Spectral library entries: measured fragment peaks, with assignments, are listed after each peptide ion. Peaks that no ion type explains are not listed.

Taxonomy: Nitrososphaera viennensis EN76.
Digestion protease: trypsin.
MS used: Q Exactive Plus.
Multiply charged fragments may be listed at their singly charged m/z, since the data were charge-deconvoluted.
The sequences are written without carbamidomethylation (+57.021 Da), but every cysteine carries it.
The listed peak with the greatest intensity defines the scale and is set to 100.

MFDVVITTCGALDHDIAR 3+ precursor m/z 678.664
{175.119, 8} y1
{185.165, 16} internal-VI-CO
{187.108, 9} internal-DV-CO
{199.143, 7} internal-VV
{213.158, 5} internal-VI
{215.103, 31} internal-DV
{215.139, 7} internal-IT
{246.158, 5} y2
{251.121, 100} a2
{279.116, 34} b2
{314.172, 28} internal-DVV
{359.239, 12} y3
{362.170, 15} internal-FDV
{394.144, 87} b3
{465.218, 10} a4
{474.271, 5} y4
{493.213, 19} b4
{611.328, 43} y5
{665.316, 19} y12^2
{726.355, 36} y6
{771.389, 12} y14^2
{839.436, 25} y7
{967.506, 51} y9
{1127.529, 50} y10
{1228.566, 20} y11
{1329.625, 70} y12
{1442.706, 17} y13
Confidence: 0.99

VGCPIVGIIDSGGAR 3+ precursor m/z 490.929
{133.043, 6} imm(C(cam))
{175.119, 6} y1
{183.149, 22} internal-PI-CO
{201.124, 10} internal-ID-CO
{211.144, 14} internal-PI
{229.117, 6} internal-ID
{310.213, 7} internal-PIV
{317.127, 10} b3
{360.198, 20} y4
{367.234, 5} internal-PIVG
{371.174, 3} internal-CPI
{428.197, 9} internal-GCPI
{447.230, 74} y5
{527.262, 20} b5
{562.257, 100} y6
{675.344, 44} y7
{683.351, 26} b7
{796.441, 9} b8
{845.442, 7} y9
Confidence: 0.99

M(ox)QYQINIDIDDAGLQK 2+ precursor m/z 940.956
{130.086, 3} y1-NH3
{136.076, 12} imm(Y)
{147.113, 4} y1
{212.103, 15} b2-CH4SO
{248.106, 2} a2
{257.160, 8} y2-H2O
{258.091, 4} b2-H2O
{258.144, 8} y2-NH3
{259.074, 19} b2-NH3
{275.171, 12} y2
{276.101, 100} b2
{292.129, 16} internal-QY
{375.167, 15} b3-CH4SO
{388.257, 4} y3
{411.166, 2} a3
{420.190, 2} internal-QYQ
{421.154, 3} b3-H2O
{439.165, 71} b3
{445.277, 28} y4
{503.224, 6} b4-CH4SO
{516.313, 38} y5
{539.225, 2} a4
{550.195, 5} b4-NH3
{567.220, 41} b4
{613.326, 2} y6-H2O
{616.308, 1} b5-CH4SO
{631.339, 19} y6
{663.281, 2} b5-NH3
{680.304, 17} b5
{746.371, 21} y7
{843.431, 2} b7-CH4SO
{859.454, 23} y8
{890.402, 2} b7-NH3
{974.478, 58} y9
{1087.562, 26} y10
{1183.596, 2} y11-H2O
{1184.582, 4} y11-NH3
{1201.605, 84} y11
{1314.689, 50} y12
{1425.725, 15} y13-NH3
{1442.747, 11} y13
{1605.812, 35} y14
Confidence: 0.99

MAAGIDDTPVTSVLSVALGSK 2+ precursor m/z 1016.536
{203.086, 4} b2
{291.166, 11} y3
{313.187, 7} internal-AAGI
{331.143, 30} b4
{357.177, 10} internal-AGID
{475.287, 23} y5
{559.251, 4} b6
{574.352, 7} y6
{661.390, 9} y7
{774.472, 13} y8
{775.321, 5} b8
{960.572, 7} y10
{1061.629, 10} y11
{1257.741, 100} y13
{1358.777, 12} y14
{1473.817, 6} y15
{1588.851, 36} y16
Confidence: 0.99